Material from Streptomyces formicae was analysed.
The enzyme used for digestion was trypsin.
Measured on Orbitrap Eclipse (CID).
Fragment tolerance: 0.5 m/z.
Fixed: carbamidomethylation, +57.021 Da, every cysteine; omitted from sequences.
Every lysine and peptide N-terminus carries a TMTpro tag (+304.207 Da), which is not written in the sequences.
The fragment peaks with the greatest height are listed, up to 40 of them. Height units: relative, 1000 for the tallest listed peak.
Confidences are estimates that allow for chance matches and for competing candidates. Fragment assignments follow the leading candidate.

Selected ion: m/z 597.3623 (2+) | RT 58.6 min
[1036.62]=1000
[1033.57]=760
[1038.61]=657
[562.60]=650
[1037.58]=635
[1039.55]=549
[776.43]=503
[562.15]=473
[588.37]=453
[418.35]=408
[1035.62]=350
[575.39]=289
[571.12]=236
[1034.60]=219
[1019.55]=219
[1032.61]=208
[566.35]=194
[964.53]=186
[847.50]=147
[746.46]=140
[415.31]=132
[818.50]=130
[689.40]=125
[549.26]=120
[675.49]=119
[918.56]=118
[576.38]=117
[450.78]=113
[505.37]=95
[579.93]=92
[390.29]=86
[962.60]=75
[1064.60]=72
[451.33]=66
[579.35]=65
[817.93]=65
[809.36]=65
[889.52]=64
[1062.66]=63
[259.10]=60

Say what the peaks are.
689.40 y7, 776.43 y8 +S, 418.35 b1 +L, 505.37 b2 +S, 675.49 b4 +GI, 746.46 b5 +A, 847.50 b6 +T, 918.56 b7 +A, 1019.55 b8 +T, 259.10 y2-NH3, 390.29 a1, 588.37 precursor-H2O²⁺

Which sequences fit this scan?
LSGIATATR (prob. 0.99)

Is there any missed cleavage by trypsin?
No.